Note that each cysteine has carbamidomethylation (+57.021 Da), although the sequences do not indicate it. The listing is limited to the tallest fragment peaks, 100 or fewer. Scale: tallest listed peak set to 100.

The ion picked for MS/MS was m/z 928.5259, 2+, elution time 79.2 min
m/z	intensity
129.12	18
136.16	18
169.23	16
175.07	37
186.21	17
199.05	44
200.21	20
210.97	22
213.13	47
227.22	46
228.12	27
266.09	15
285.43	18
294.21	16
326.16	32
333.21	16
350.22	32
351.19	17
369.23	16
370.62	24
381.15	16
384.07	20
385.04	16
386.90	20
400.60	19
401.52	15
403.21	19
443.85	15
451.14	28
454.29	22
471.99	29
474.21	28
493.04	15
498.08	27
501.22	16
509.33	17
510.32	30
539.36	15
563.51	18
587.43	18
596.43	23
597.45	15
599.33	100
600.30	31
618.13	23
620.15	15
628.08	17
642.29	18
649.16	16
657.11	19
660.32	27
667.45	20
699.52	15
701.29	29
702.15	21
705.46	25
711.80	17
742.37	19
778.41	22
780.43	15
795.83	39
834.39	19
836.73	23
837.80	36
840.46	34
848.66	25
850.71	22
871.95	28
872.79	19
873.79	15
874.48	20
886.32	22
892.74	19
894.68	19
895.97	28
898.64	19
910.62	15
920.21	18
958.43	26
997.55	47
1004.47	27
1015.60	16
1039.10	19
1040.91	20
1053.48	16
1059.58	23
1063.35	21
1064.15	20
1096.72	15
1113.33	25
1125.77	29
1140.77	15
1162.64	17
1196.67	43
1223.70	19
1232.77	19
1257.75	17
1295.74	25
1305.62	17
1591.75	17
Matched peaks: y1 +R at 175.07, y5 at 599.33, y8 +PWD at 997.55, y9 +K at 1125.77, y10 +A at 1196.67, y11 +V at 1295.74, b3 +GGI at 228.12, b7 at 660.32, b12 at 1257.75, b7-H2O at 642.29, Imm-Y at 136.16, y5 iso1 at 600.30
Top candidate: GGIIGYVAKPWDPTLLR (very high, 99%)
Modified residues: none
Formula: C88H138N22O22
Calculated mass: 1855.0356 Da
Error: +0.9 ppm
Matched intensity: 18%
Bond coverage: 7 of 16
Residues the ladder does not order: G1-I3, I4-Y6, P10-D12, P13-L16

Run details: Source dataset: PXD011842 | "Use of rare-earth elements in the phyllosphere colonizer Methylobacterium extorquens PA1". organism=Methylorubrum extorquens PA1. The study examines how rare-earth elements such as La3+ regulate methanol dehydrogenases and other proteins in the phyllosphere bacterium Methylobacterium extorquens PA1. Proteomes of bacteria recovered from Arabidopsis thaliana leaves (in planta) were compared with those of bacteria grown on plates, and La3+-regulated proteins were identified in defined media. Recorded for this sample: strain: PA1; material: bacterial cells. Proteolysis: trypsin. Recorded with HCD fragmentation (instrument: Orbitrap Fusion). Fragment tolerance: 0.5 m/z.